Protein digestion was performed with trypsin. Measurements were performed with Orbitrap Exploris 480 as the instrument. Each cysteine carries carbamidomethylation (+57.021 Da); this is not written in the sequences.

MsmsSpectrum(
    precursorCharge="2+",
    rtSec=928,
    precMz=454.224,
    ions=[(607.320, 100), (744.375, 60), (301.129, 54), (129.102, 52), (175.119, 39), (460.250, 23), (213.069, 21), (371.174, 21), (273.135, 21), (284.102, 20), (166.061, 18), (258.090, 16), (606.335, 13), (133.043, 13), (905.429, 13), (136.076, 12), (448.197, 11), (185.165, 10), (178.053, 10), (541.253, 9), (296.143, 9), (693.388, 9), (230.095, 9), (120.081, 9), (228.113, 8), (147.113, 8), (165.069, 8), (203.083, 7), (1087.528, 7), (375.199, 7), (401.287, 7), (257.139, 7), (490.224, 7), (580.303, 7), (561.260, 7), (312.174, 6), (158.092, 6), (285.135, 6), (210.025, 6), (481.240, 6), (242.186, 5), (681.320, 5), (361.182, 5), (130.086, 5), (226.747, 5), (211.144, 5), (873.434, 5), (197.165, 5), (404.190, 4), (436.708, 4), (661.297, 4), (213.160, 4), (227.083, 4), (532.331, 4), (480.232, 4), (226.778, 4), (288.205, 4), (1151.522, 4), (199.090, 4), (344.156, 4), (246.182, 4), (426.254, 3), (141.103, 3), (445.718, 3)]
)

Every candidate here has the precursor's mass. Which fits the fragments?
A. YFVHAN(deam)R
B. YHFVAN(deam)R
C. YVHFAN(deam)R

B fits best.

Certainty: almost certain
Labelled peaks: 175.119 y1 +R | 361.182 y3 +AN(deam) | 460.250 y4 +V | 607.320 y5 +F | 744.375 y6 +H | 301.129 b2 +YH | 448.197 b3 +F | 158.092 y1-NH3 | 344.156 y3-NH3 | 273.135 a2 | 257.139 internal HF-CO | 285.135 internal HF | 120.081 imm(F) | 136.076 imm(Y)